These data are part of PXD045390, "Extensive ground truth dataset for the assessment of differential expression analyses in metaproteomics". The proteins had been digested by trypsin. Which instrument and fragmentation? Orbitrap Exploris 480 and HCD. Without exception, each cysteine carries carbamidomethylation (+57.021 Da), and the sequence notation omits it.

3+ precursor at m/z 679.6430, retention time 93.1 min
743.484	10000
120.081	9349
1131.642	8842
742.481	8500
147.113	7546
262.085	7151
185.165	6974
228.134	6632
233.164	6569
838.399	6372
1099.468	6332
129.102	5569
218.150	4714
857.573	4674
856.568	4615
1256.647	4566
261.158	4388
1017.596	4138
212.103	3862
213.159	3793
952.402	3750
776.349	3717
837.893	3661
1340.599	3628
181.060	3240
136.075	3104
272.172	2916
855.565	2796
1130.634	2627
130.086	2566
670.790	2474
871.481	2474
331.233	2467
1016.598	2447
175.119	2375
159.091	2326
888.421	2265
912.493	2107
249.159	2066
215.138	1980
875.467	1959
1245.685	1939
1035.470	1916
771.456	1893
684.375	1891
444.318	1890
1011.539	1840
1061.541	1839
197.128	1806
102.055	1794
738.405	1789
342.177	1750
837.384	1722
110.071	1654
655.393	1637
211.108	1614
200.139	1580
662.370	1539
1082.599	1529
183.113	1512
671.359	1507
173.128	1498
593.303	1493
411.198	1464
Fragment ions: 147.113 is y1 +K, 738.405 is y6, 875.467 is y7 +H, 1061.541 is y8 +W, 837.893 is y13++, 888.421 is y14++ +T, 262.085 is b2 +NM[Oxidation], 129.102 is y1-H2O, 130.086 is y1-NH3, 110.071 is imm. H, 136.075 is imm. Y, 159.091 is imm. W, 838.399 is y13++ isotope
Match: NM[Oxidation]TPDSWQWHLYDTVK
Estimated confidence: good
Lower-ranked matches: -
Mods: oxidation on M2
Chemical formula: C92H129N23O28S
Intensity explained: 22%
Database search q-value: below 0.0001
Another precursor seems to contribute: INNCIGQILLAK [z=2] - 218.150 is y2, 228.134 is b2, 331.233 is y3, 342.177 is b3, 444.318 is y4, 742.481 is y7, 855.565 is y8